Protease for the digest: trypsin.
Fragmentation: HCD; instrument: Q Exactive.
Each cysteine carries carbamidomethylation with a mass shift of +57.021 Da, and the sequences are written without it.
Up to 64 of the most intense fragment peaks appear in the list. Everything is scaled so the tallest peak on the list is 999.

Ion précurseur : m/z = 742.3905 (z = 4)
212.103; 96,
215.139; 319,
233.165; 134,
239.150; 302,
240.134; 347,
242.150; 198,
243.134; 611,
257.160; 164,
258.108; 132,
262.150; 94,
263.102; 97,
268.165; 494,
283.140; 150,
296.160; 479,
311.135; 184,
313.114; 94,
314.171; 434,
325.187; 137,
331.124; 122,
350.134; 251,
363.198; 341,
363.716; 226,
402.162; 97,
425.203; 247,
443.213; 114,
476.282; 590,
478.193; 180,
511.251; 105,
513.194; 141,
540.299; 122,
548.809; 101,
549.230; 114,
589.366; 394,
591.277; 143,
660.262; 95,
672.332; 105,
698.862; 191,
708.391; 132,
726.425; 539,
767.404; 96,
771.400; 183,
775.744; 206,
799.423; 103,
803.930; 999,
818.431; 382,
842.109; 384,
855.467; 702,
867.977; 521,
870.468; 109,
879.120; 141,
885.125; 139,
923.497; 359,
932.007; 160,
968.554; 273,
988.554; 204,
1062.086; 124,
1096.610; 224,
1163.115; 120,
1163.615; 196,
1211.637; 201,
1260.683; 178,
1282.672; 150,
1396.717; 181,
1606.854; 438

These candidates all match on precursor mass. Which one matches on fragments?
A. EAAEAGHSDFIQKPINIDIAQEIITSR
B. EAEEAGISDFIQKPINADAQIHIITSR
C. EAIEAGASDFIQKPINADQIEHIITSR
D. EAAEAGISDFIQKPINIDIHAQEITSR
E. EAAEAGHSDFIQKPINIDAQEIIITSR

C
b and y ions matched in the spectrum: 5 for A, 7 for B, 29 for C, 15 for D and 5 for E.

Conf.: very high, 99%
Annotation: 803.930 = y14++; 855.467 = y7; 243.134 = internal IE; 476.282 = y4; 726.425 = y6; 867.977 = y15++; 296.160 = b3-H2O; 1606.854 = y14; 314.171 = b3; 589.366 = y5; 842.109 = y23+++; 818.431 = y22+++; 923.497 = y16-NH3++; 363.198 = y3; 215.139 = internal IT; 968.554 = y8; 350.134 = internal SDF; 425.203 = b4-H2O; 363.716 = y6++; 1096.610 = y9; 775.744 = y20+++; 988.554 = y17++; 1211.637 = y10; 242.150 = internal IQ; 1163.615 = y20++ iso1; 698.862 = y12++; 1396.717 = y12; 257.160 = internal QK; 932.007 = y16++; 1282.672 = y11; 885.125 = y24+++; 325.187 = internal PIN; 258.108 = internal EAG; 708.391 = y18+++; 1062.086 = y18++; 331.124 = internal GASD; 540.299 = y9-NH3++; 1163.115 = y20++; 443.213 = b4; 672.332 = b13-NH3++; 511.251 = internal PINAD; 799.423 = y21+++; 548.809 = y9++; 263.102 = internal DF; 262.150 = y2